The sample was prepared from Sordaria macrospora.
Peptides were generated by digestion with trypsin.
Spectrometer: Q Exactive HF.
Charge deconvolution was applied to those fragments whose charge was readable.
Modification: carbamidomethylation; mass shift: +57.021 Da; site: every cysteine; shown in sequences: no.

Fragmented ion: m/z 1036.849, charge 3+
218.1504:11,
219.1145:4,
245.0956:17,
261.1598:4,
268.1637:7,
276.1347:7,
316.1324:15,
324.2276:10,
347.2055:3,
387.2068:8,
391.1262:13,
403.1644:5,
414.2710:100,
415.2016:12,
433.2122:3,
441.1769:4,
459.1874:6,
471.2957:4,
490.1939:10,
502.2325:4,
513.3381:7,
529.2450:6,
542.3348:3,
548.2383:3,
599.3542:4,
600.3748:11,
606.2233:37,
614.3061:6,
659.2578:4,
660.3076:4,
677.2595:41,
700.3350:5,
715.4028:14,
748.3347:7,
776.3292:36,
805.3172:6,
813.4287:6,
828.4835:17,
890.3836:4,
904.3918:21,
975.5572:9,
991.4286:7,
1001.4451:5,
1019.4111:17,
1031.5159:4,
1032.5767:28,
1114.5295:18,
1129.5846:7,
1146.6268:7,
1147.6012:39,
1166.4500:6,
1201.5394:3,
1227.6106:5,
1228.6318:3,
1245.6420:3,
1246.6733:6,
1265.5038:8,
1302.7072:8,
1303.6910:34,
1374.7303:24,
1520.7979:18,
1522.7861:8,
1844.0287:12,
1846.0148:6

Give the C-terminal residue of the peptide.
Lysine, K.

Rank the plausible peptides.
{"[Gln->pyro-Glu]-QYSPM[Oxidation]AVNEM[Oxidation]VPLIFAGVNGFLDSVPVAK": "very high"}

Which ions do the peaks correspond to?
| m/z | ion |
|---|---|
| 414.27 | y4 |
| 677.26 | b6 |
| 606.22 | b5 |
| 776.33 | b7 |
| 1032.58 | y10 |
| 1520.80 | y15 |
| 245.10 | int PM[Oxidation] |
| 828.48 | y8 |
| 1019.41 | b9 |
| 316.13 | int PM[Oxidation]A |
| 715.40 | y7 |
| 391.13 | int NEM[Oxidation] |
| 415.20 | int PM[Oxidation]AV |
| 1844.03 | y18 |
| 218.15 | y2 |
| 600.37 | y6 |
| 490.19 | int VNEM[Oxidation] |
| 324.23 | int PLI |
| 975.56 | y9 |
| 1302.71 | y13 |
| 1265.50 | b11 |
| 1146.63 | y11 |
| 1129.58 | y11-NH3 |
| 513.34 | y5 |
| 268.16 | int PVA |
| 276.13 | int FAG |
| 748.33 | a7 |
| 459.19 | b4 |
| 1166.45 | b10 |
| 529.25 | int PM[Oxidation]AVN |
| 403.16 | int SPM[Oxidation]A |
| 219.11 | int FA |
| 890.38 | b8 |
| 261.16 | int IF |
| 659.26 | b6-H2O |
| 471.30 | int PLIF |
| 441.18 | b4-H2O |
| 599.35 | int PLIFAG |
| 542.33 | int PLIFA |

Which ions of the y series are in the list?
y2, y4, y5, y6, y7, y8, y9, y10, y11, y13, y15 and y18.